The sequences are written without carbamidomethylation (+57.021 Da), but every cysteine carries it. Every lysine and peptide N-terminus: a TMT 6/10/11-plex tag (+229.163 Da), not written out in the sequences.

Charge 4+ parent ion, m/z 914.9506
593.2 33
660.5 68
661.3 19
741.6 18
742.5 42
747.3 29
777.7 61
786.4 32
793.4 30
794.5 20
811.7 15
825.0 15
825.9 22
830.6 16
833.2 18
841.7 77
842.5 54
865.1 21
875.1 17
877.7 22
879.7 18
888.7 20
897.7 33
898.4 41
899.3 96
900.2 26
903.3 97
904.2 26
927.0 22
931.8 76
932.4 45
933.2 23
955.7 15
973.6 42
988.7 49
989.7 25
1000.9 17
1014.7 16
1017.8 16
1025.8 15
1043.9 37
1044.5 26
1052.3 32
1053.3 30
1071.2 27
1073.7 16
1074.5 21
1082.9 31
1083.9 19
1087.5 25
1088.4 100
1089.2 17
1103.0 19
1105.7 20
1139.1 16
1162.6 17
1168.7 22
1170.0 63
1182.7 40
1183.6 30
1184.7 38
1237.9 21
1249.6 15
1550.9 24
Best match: DYLGDFIEHYAQLGPSQPPDLAQAQ[Deamidated]DEPRR
Confidence in the match: 0.35
Lower-ranked matches: DYLGDFIEHYAQLGPSQPPDLAQ[Deamidated]AQDEPRR, probability 0.30; DYLGDFIEHYAQLGPSQ[Deamidated]PPDLAQAQDEPRR, probability 0.15; DYLGDFIEHYAQ[Deamidated]LGPSQPPDLAQAQDEPRR, probability 0.10
These differ only in where the modification sits.
Neutral mass: 3655.773 Da
Fragment assignments for the leading candidate: y10 1184.7, y14++ 811.7, y16++ 903.3, y17++ 932.4, y18++ 988.7, y20++ 1088.4, y21++ 1170.0, y25+++ 955.7, b5 793.4, b8 1182.7, b9++ 660.5, b11++ 777.7, b12++ 841.7, b17++ 1082.9, b26++ 1550.9, b17-H2O++ 1073.7, a3 or y10++ 593.2, b5 isotope 794.5, b8 isotope 1183.6

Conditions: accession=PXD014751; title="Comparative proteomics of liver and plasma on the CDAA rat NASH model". Sampled organism(s): Rattus norvegicus. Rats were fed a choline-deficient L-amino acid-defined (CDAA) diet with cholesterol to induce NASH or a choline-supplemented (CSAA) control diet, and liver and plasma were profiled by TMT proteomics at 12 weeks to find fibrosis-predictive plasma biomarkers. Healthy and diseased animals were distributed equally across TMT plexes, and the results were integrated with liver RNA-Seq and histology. Sample details: strain: Han Wistar (RjHan:WI); time: 12 weeks on diet; diet: CDAA and CSAA animals mixed in one TMT plex. Enzyme: trypsin. Acquired on Orbitrap Fusion Lumos with CID. MS2 resolution: low (0.5 m/z tolerance).